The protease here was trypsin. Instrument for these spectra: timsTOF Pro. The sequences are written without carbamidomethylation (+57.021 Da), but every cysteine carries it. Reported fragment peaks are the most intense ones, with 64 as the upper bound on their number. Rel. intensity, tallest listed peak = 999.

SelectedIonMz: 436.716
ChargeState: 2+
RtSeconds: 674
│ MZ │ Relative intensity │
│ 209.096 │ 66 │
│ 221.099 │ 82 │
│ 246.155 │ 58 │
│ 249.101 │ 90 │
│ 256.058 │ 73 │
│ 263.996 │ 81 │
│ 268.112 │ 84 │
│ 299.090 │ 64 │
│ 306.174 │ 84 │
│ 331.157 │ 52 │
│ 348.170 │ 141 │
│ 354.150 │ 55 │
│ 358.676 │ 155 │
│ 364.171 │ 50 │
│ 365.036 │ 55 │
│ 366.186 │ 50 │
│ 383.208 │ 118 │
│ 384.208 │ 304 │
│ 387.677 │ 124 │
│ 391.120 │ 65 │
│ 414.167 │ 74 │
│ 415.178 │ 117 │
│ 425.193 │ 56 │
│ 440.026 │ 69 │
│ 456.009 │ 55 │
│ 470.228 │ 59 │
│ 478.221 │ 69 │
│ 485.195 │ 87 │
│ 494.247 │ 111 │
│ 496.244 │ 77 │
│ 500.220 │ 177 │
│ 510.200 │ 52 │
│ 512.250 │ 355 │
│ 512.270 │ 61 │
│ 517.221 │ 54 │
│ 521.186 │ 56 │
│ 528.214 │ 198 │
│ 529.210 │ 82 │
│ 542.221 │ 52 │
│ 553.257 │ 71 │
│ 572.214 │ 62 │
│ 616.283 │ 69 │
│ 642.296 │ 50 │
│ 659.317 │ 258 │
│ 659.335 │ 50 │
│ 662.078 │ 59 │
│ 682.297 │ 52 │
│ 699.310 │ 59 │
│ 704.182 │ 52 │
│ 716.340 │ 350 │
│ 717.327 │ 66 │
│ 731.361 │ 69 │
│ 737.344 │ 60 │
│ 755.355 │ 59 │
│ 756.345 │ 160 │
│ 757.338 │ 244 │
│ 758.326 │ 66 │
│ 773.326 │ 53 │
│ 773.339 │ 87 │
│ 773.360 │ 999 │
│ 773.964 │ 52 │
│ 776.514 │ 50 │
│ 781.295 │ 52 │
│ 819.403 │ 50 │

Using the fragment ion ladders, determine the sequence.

Precursor neutral mass is 871.417 Da (m/z 436.716, charge state 2+).

y ions, from the C-terminus, starting at water plus a proton (19.018):
y2 246.155: +227.137 = a gap (could be A + R, or L/I + N, or Q + V, in either order)
y3 383.208: +137.053 = H
y4 512.250: +129.042 = E
y5 659.335: +147.085 = F
y6 716.340: +57.005 = G
y7 773.360: +57.020 = G
From the final y ion to the full peptide (MH+): 99.06 = V

Combined: VGGFEH[227.137 Da]. These steps give only the mass of each gap.

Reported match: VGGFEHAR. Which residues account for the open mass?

AR accounts for the 227.137 gap (calc. 227.138).
The whole peptide comes to 871.430 Da, against 871.417 measured.

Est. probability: 99%
Identified fragments: [(773.360, "y7+"), (512.250, "y4+"), (716.340, "y6+"), (756.345, "y7-NH3+"), (358.676, "y6++"), (383.208, "y3+"), (494.247, "y4-H2O+"), (699.310, "y6-NH3+"), (755.355, "y7-H2O+"), (246.155, "y2+"), (642.296, "y5-NH3+"), (659.335, "y5+"), (366.186, "y3-NH3+")]